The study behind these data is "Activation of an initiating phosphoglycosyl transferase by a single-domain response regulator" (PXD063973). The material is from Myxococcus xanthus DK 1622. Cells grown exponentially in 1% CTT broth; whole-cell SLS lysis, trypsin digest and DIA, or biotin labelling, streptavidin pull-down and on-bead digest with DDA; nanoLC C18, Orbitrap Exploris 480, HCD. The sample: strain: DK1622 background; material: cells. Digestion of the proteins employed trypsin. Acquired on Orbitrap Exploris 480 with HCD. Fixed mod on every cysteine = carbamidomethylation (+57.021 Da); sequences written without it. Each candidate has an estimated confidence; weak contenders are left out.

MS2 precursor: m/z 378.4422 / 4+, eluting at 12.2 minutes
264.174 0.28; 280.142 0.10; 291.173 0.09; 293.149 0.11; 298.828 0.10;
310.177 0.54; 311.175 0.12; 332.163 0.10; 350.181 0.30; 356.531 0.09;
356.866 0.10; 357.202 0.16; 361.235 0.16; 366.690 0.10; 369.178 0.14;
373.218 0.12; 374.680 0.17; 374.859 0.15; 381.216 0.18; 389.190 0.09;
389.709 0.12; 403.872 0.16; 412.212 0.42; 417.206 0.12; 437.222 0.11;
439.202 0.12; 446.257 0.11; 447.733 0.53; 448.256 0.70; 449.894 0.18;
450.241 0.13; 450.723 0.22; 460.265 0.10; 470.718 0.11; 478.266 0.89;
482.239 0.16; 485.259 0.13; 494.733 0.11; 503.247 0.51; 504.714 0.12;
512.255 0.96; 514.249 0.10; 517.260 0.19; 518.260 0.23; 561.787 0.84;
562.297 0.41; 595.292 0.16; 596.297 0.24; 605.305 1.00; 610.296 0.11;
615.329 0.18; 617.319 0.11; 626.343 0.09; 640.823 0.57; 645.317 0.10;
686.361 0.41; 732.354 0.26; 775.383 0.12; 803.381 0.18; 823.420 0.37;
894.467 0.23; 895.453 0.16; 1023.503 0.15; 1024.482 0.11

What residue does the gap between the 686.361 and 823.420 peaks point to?
The spacing comes out at 137.059. That corresponds to histidine (H), residue mass 137.059.

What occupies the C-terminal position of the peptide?
K (lysine).

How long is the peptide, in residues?
It contains 14 residues.

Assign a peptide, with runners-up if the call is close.
* MVASVEAHAHPAYK (confidence 99%)

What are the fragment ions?
280.142 is AHA internal, 293.149 is y2-NH3, 298.828 is y8³⁺, 310.177 is y2, 332.163 is PAY internal, 374.859 is y10³⁺, 381.216 is y3, 389.190 is b4, 403.872 is y11³⁺, 412.212 is y7²⁺, 447.733 is y8²⁺, 478.266 is y4, 503.247 is y9-H2O²⁺, 512.255 is y9²⁺, 561.787 is y10²⁺, 596.297 is y11-H2O²⁺, 605.305 is y11²⁺, 615.329 is y5, 640.823 is y12²⁺, 686.361 is y6, 823.420 is y7, 894.467 is y8, 1023.503 is y9